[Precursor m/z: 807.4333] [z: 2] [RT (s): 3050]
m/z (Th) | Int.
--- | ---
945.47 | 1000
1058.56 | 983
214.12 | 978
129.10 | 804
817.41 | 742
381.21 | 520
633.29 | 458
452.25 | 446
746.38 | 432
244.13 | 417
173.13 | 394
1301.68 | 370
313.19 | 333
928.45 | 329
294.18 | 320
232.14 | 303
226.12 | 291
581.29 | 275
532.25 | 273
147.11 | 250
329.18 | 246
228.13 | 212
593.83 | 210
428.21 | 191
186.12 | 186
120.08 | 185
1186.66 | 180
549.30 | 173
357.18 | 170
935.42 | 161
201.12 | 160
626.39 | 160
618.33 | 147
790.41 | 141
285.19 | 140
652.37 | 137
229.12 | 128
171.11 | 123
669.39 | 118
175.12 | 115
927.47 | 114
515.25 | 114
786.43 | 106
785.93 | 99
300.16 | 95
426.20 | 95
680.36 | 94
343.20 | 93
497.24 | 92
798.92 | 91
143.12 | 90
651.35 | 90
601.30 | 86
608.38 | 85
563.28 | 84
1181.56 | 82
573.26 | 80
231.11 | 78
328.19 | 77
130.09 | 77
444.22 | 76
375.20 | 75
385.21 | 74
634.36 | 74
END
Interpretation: (carb)-GLVDKLQALTGNEGR
P(correct): 0.99
Formula: C67H116N22O24
Monoisotopic mass: 1612.8533 Da
Precursor error: -0.8 ppm
Matched intensity: 54%
Precursor neutral mass: 1612.852 Da
Annotated peaks: 945.47 [y9], 1058.56 [y10], 214.12 [b2], 817.41 [y8], 633.29 [y6], 746.38 [y7], 244.13 [internal DK], 1301.68 [y12], 313.19 [b3], 928.45 [y9-NH3], 232.14 [y2], 532.25 [y5], 593.83 [y11 2+], 428.21 [b4], 186.12 [a2], 1186.66 [y11], 285.19 [a3], 652.37 [b6-NH3], 669.39 [b6], 175.12 [y1], 927.47 [y9-H2O], 343.20 [internal VDK], 798.92 [precursor-NH3 2+], 328.19 [internal LVD]

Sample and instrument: Sample species: Homo sapiens. Sample details: material: lung tissue; clinical group: lung squamous cell carcinoma tumor; method: label-free LC-MS/MS, Q Exactive, basic reversed-phase fractionation; fraction: bRPLC fraction 08. Cleaved with trypsin. The method of fragmentation was HCD.